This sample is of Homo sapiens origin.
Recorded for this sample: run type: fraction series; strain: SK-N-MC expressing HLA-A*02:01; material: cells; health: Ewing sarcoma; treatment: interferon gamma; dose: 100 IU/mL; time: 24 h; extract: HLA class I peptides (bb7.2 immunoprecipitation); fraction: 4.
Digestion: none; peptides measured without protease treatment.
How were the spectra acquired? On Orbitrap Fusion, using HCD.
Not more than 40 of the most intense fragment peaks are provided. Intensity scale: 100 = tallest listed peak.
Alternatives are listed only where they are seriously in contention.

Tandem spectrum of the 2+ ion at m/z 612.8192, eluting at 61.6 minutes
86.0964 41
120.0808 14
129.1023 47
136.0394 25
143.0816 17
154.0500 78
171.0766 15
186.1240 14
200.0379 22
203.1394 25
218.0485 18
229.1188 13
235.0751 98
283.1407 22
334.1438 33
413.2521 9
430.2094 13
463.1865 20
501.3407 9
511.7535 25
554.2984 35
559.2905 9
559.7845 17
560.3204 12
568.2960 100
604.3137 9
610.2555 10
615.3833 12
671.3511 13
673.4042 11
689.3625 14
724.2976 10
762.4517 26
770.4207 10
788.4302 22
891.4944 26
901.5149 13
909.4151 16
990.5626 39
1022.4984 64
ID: SM(+15.99)VEFNGKLLA, 99%
Cleavages seen: 8 of 10 | Protein match: DNA damage-binding protein 1 (DDB1, Q16531) | Residues: 872-882 | Organism: Homo sapiens | Measured neutral mass: 1223.624 Da
Fragment annotation: y2 203.14, y5 501.34, y6 615.38, y7 762.45, y8 891.49, y9 990.56, b2 235.08, b3 334.14, b4 463.19, b5 610.26, b6 724.30, b8 909.42, b9 1022.50, b9^2+ 511.75, b10^2+ 568.30, b2-64 171.08, b10-18^2+ 559.29, b10-17^2+ 559.78, internal GK 186.12, internal VE 229.12, internal NGKL 413.25, L/I immonium 86.10, F immonium 120.08